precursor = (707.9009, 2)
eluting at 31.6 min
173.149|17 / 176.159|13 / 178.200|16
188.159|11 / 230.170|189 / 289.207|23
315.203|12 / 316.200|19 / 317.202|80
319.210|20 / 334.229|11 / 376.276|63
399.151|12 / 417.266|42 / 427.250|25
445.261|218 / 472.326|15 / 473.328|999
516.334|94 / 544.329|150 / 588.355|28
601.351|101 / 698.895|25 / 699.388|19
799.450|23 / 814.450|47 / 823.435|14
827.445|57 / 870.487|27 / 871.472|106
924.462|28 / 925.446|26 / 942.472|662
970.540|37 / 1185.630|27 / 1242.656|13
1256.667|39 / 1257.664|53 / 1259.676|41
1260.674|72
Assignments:
ion	m/z
y1 +K[+229.1629]	376.28
y2 +P	473.33
y3 +D	588.36
y5 +PE	814.45
y6 +G	871.47
y7 +V	970.54
b1 +[+229.1629]-S	317.20
b2 +Q	445.26
b3 +V	544.33
b4 +G	601.35
b6 +PE	827.45
b7 +D	942.47
b2-18	427.25
b7-18	924.46
b7-17	925.45
a1	289.21
a2	417.27
a3	516.33
a6	799.45
p-18(2+)	698.90
p-17(2+)	699.39
internal GPED	399.15
intact tag	230.17
Peptide: [+229.1629]-SQVGPEDPK[+229.1629], probability 99%
Calculated monoisotopic mass: 1413.7869 Da; Error: +0.2 ppm; Share of listed intensity explained: 88%; Species: Mus musculus; Measured neutral mass: 1413.787 Da; Order not fixed by the main ion series: P5-E6

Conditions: The sample derives from Mus musculus. Proteins were proteolysed with trypsin. The mass spectrometer used was Orbitrap Fusion Lumos, with HCD as the fragmentation method.